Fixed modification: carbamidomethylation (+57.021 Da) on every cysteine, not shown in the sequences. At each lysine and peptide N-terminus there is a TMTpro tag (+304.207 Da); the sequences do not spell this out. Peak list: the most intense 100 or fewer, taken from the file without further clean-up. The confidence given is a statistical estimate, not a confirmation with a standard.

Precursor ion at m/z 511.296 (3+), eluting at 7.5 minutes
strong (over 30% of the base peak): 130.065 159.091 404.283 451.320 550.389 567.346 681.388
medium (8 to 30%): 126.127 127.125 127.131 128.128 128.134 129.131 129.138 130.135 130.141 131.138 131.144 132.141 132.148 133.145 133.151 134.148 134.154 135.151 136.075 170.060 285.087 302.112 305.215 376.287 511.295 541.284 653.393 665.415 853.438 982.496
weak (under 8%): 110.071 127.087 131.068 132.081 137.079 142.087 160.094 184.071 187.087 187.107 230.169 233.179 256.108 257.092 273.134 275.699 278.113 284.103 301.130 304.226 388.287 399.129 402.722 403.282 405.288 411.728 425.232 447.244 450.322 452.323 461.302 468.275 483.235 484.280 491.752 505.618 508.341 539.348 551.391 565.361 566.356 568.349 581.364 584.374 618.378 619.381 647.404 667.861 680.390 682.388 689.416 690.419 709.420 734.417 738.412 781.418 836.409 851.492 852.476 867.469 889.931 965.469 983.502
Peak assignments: y1+ at 451.32; y2+ at 550.39; y2++ at 275.70; y3+ at 665.42; y4+ at 851.49; b1+ at 404.28; b2+ at 567.35; b3+ at 681.39; b4+ at 867.47; b5+ at 982.50; y3-H2O+ at 647.40; b5-NH3+ at 965.47; a1+ at 376.29; a2+ at 539.35; a3+ at 653.39; precursor-NH3+++ at 505.62; precursor+++ at 511.30; int NW-CO at 273.13; int YN at 278.11; int NW at 301.13; int WD at 302.11; immonium Y at 136.08; immonium W at 159.09; intact tag at 305.22; tag reporter at 126.13; tag reporter at 127.13; tag reporter at 127.13; tag reporter at 128.13; tag reporter at 128.13; tag reporter at 129.13; tag reporter at 129.14; tag reporter at 130.14; tag reporter at 130.14; tag reporter at 131.14; tag reporter at 131.14; tag reporter at 132.14; tag reporter at 132.15; tag reporter at 133.15; tag reporter at 133.15; tag reporter at 134.15; tag reporter at 134.15; tag reporter at 135.15; immonium Y isotope at 137.08; immonium W isotope at 160.09; b1+ isotope at 405.29; y1+ isotope at 452.32; y2+ isotope at 551.39; b2+ isotope at 568.35; b3+ isotope at 682.39; b5+ isotope at 983.50
Best match: VYNWDVK
ID confidence: high
Theoretical neutral mass: 1530.8692 Da | Share of listed intensity explained: 79% | Backbone bonds with an ion: 6 of 6 | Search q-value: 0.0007 | Protein: Prefoldin subunit 3 (VBP1, P61758) | Protein positions: 179-185 | Protein's organism: Homo sapiens | Measured neutral mass: 1530.866 Da | Order taken from the database: none

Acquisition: Taxon: Homo sapiens. Sample details: run type: fraction series; material: spinal cord tissue; extract: high-pH reversed-phase peptide fraction; fraction: 06. The digestion used trypsin. MS instrument: Orbitrap Astral | fragmentation: HCD.